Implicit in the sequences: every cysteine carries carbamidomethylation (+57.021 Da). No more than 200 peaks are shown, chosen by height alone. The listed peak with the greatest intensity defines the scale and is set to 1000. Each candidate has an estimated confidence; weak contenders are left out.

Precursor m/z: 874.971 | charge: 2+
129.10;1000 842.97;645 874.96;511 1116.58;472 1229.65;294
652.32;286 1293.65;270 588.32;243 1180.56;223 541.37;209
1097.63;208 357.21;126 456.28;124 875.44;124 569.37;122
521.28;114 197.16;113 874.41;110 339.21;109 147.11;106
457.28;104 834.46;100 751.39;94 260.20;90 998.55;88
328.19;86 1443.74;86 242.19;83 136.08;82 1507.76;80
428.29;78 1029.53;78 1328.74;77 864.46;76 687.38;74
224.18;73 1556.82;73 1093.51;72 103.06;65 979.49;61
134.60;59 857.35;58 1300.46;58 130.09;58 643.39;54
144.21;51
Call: KLDVLSNDLVMNM(+15.99)LK
Confidence: probable, 85%
Other possibilities: KLDVLSNDLVM(+15.99)NMLK, outside chance, 10%
Positional isomers that this scan does not fully resolve.
PTMs: oxidation on M13
Molecular formula: C75H133N19O24S2
Theoretical neutral mass: 1747.9212 Da
Backbone bonds with an ion: 11 of 14
Observed mass: 1747.927 Da
Order not shown by the fragments: K1-L2, S6-N7, N12-M13
Labelled peaks, taking the likeliest candidate: 129.10 [y1-H2O], 130.09 [y1-NH3], 147.11 [y1], 224.18 [b2-H2O], 242.19 [b2], 260.20 [y2], 328.19 [int. LDV], 339.21 [b3-H2O], 357.21 [b3], 428.29 [a4], 456.28 [b4], 457.28 [y4-CH4SO], 521.28 [y4], 541.37 [a5], 569.37 [b5], 588.32 [y5-CH4SO], 652.32 [y5], 687.38 [y6-CH4SO], 751.39 [y6], 842.97 [precursor-CH4SO++], 864.46 [y7], 874.96 [precursor++], 979.49 [y8], 998.55 [b9], 1097.63 [b10], 1180.56 [y10], 1293.65 [y11], 1443.74 [y13-CH4SO], 1507.76 [y13]

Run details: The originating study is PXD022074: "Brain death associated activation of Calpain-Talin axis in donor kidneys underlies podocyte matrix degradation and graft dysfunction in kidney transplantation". The specimen is from Homo sapiens. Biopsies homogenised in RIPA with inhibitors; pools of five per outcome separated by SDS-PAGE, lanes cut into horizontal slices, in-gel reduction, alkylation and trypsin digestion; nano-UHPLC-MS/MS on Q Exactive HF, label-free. Sample details: run type: fraction series; material: kidney cortex biopsy, pooled; fraction: gel slice 16. Digestion was done with trypsin. What were the spectra measured on? Q Exactive HF.